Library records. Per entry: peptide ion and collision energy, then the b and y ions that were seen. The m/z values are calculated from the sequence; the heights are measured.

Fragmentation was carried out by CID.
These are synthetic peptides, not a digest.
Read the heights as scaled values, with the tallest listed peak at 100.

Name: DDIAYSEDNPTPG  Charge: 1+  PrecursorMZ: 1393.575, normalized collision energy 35
415.182 1 b4
485.235 4 y5
578.246 7 b5
600.262 2 y6
665.278 3 b6
729.305 4 y7
794.320 6 b7
816.337 18 y8
909.347 9 b8
979.400 12 y9
1023.390 58 b9
1050.438 8 y10
1120.443 5 b10
1163.521 3 y11
1221.491 100 b11
1278.548 1 y12
1318.543 3 b12

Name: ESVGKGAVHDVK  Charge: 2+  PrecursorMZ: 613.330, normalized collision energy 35
217.082 1 b2
246.181 55 y2
279.648 1 b6²⁺
315.166 1 b7²⁺
316.150 1 b3
361.208 13 y3
373.172 2 b4
427.248 2 y8²⁺
433.230 2 b9²⁺
455.759 11 y9²⁺
490.743 34 b10²⁺
498.267 19 y4
501.267 6 b5
505.293 14 y10²⁺
540.278 43 b11²⁺
548.809 40 y11²⁺
558.288 3 b6
597.336 12 y5
629.325 3 b7
668.373 8 y6
725.394 75 y7
728.394 10 b8
853.489 10 y8
865.453 11 b9
910.510 24 y9
980.480 100 b10
1009.579 2 y10
1079.548 17 b11
1096.611 1 y11

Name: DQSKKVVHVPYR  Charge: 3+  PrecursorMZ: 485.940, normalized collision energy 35
175.119 6 y1
218.121 1 y3²⁺
230.114 1 b4²⁺
244.093 10 b2
267.655 2 y4²⁺
294.161 1 b5²⁺
331.125 2 b3
336.185 22 y5²⁺
338.182 2 y2
343.695 1 b6²⁺
385.719 4 y6²⁺
435.235 100 y3
435.253 100 y7²⁺
461.759 43 b8²⁺
499.301 11 y8²⁺
511.293 32 b9²⁺
534.303 37 y4
563.348 13 y9²⁺
587.315 3 b5
606.864 29 y10²⁺
641.351 5 b11²⁺
671.362 15 y5
686.383 3 b6
770.431 4 y6
785.452 6 b7
869.499 2 y7
922.510 1 b8
997.594 1 y8
1021.579 1 b9
1118.632 1 b10